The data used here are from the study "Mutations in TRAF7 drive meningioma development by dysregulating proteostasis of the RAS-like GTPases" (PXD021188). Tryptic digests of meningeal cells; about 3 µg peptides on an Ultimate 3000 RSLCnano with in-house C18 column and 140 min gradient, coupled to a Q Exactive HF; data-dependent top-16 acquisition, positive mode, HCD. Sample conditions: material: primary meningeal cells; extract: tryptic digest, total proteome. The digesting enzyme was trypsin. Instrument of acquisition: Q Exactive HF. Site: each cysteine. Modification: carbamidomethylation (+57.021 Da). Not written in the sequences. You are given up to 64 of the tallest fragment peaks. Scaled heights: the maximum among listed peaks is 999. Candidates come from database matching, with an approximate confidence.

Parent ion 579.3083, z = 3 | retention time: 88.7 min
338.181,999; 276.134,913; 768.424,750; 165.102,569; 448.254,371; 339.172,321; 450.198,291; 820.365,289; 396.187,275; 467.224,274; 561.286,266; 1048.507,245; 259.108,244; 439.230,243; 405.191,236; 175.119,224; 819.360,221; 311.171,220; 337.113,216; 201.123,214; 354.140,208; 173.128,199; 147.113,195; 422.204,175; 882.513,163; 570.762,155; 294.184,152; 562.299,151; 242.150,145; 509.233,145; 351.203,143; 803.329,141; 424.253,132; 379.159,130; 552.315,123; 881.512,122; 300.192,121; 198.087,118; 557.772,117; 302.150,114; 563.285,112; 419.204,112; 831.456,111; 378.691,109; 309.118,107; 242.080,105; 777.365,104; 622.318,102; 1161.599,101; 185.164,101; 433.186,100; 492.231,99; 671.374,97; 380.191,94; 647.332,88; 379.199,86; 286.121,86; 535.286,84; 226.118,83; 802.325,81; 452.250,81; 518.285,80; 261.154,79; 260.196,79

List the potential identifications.
FQSIVIGCALEDQKK
Probability correct: 99%
Runners-up: none in contention

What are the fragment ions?
y1 = 147.113, b2-NH3 = 259.108, b2 = 276.134, y11-NH3 2+ = 622.318, y5 = 647.332, b6-NH3 = 671.374, y7 = 831.456, y9 = 1048.507, y10 = 1161.599

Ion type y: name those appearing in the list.
y1, y5, y7, y9 and y10.

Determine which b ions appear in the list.
b2.